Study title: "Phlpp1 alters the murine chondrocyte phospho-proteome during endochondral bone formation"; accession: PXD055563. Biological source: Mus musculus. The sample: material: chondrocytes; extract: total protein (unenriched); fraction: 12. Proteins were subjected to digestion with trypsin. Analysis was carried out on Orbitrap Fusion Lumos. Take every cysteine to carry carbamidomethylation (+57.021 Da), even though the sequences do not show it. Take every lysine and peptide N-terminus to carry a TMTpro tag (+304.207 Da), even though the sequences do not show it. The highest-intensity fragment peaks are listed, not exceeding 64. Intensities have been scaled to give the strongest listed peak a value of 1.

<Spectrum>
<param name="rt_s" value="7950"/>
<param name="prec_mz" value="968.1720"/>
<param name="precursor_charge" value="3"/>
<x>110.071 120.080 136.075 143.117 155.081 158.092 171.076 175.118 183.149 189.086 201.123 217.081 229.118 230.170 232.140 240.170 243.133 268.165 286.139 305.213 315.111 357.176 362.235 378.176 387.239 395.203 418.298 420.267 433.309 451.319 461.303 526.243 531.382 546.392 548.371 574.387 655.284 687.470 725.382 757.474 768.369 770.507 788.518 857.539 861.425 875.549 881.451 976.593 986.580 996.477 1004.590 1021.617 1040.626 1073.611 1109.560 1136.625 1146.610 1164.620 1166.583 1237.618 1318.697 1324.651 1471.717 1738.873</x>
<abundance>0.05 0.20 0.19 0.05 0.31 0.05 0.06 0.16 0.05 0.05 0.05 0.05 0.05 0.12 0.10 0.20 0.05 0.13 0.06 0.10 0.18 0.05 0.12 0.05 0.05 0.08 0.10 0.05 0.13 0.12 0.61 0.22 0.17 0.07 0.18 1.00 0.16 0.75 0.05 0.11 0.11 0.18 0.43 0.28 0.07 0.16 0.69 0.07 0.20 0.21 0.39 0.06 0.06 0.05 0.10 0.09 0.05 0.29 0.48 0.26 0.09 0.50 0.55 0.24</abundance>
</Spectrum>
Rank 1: GVILTSECPGIFSAGLDLLEMYGR
Confidence: 99%
Competing matches: none found
Modified residues: only the fixed ones
Chemical formula: C123[13C]7H209N29[15N]2O39S2
Calculated monoisotopic mass: 2901.4941 Da
Precursor error: +0.0 ppm
Backbone bonds with an ion: 22 of 23
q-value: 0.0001
Source protein: Enoyl-CoA delta isomerase 1, mitochondrial (Eci1, P42125)
Residues: 80-103
Precursor neutral mass: 2901.494 Da
Residues the ladder does not order: P9-G10
Assignments:
* 120.080 = Imm-F
* 136.075 = Imm-Y
* 155.081 = internal-PG
* 158.092 = y1-NH3
* 171.076 = internal-TS-H2O
* 175.118 = y1
* 189.086 = internal-TS
* 201.123 = internal-LD-CO
* 217.081 = internal-SE
* 229.118 = internal-LD
* 232.140 = y2
* 243.133 = internal-LE
* 268.165 = internal-PGI
* 286.139 = internal-GLD
* 305.213 = tag ion
* 315.111 = internal-CPG
* 357.176 = internal-AGLD
* 362.235 = b1
* 378.176 = y3-NH3
* 395.203 = y3
* 433.309 = a2
* 461.303 = b2
* 526.243 = y4
* 546.392 = a3
* 574.387 = b3
* 655.284 = y5
* 687.470 = b4
* 768.369 = y6
* 770.507 = b5-H2O
* 788.518 = b5
* 857.539 = b6-H2O
* 861.425 = y16-NH3++
* 875.549 = b6
* 881.451 = y7
* 976.593 = a7
* 986.580 = b7-H2O
* 996.477 = y8
* 1004.590 = b7
* 1109.560 = y9
* 1136.625 = a8
* 1146.610 = b8-H2O
* 1164.620 = b8
* 1166.583 = y10
* 1237.618 = y11
* 1318.697 = b10
* 1324.651 = y12
* 1471.717 = y13
* 1738.873 = y16